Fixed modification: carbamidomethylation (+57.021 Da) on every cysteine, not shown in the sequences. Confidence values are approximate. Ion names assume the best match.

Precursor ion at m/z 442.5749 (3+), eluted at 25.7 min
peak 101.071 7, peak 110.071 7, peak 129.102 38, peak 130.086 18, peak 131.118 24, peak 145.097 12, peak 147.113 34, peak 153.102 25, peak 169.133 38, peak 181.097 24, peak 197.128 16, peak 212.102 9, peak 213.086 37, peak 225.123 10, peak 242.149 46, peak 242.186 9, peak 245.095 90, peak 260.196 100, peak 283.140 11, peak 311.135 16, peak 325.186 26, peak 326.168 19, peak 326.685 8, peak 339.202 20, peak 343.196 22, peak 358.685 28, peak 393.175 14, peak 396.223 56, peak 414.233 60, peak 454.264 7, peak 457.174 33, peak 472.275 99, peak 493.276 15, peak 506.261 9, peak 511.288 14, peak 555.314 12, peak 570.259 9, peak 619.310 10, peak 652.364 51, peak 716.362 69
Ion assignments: y1 +K at 147.113, y2 +L at 260.196, y4 +PD at 472.275, y5 +M(ox) at 619.310, y6 +P at 716.362, y6++ at 358.685, b2 +LQ at 242.149, b3 +T at 343.196, b4 +A at 414.233, b5 +P at 511.288, y1-H2O at 129.102, y1-NH3 at 130.086, y2-H2O at 242.186, y4-H2O at 454.264, y5-CH4SO at 555.314, y6-CH4SO at 652.364, y6-CH4SO++ at 326.685, b2-NH3 at 225.123, b3-H2O at 325.186, b3-NH3 at 326.168, b4-H2O at 396.223, b5-H2O at 493.276, int PV-CO at 169.133, int PV at 197.128, int PD at 213.086, int PM(ox) at 245.095, int PM(ox)PD at 457.174, int PM(ox)PDL at 570.259, imm(Q) at 101.071
Possible peptides:
#1 LQTAPVPM(ox)PDLK (very high)
Formula: C59H100N14O18S
Calculated monoisotopic mass: 1324.7061 Da
Explained intensity: 85%
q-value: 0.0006
Neutral mass: 1324.703 Da

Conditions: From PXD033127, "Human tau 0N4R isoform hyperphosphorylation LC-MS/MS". This one is from Homo sapiens. Sample details: material: recombinant tau 0N4R protein; genotype: wild type tau; treatment: PKA then SAPK4 phosphorylation. The enzyme used for digestion was trypsin. The mass spectrometer was Q Exactive.